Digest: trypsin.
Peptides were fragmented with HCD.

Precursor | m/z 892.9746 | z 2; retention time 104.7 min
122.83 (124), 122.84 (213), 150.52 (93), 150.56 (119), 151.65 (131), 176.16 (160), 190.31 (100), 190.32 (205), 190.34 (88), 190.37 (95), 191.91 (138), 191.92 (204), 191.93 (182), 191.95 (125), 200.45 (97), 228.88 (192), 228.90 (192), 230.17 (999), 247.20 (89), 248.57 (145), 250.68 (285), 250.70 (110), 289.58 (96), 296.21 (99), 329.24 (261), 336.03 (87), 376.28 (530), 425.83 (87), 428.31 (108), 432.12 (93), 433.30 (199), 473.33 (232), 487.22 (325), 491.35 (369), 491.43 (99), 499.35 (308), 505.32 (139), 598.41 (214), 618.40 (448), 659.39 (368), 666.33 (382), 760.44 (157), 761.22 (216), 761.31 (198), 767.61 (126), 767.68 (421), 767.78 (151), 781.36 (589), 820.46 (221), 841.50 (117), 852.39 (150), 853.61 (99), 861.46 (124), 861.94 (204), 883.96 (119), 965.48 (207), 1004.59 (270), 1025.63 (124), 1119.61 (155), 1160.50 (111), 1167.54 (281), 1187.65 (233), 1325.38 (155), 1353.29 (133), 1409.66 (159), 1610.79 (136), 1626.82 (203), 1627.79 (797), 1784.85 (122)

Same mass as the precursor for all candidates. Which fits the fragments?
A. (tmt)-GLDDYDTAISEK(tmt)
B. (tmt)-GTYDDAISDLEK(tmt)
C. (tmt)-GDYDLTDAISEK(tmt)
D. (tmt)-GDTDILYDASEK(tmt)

B
The number of matched b and y ions is 3 for A, 12 for B, 3 for C and 3 for D.

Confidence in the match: 99%
Peak annotations: intact tag = 230.17 | y1 = 376.28 | y2 = 505.32 | y3 = 618.40 | b4 = 666.33 | b5 = 781.36 | y5 = 820.46 | b6 = 852.39 | p-H2O^2 = 883.96 | b7 = 965.48 | y7 = 1004.59 | y8 = 1119.61 | b9 = 1167.54 | b11 = 1409.66
Likely co-fragmented peptide: (tmt)-VVAVGEGALTPEGK(tmt), 2+, precursor 893.03. Ions: b2 = 428.31 | y2 = 433.30 | b3 = 499.35 | b4 = 598.41 | y4 = 659.39 | y5 = 760.44 | b7 = 841.50 | y10 = 1187.65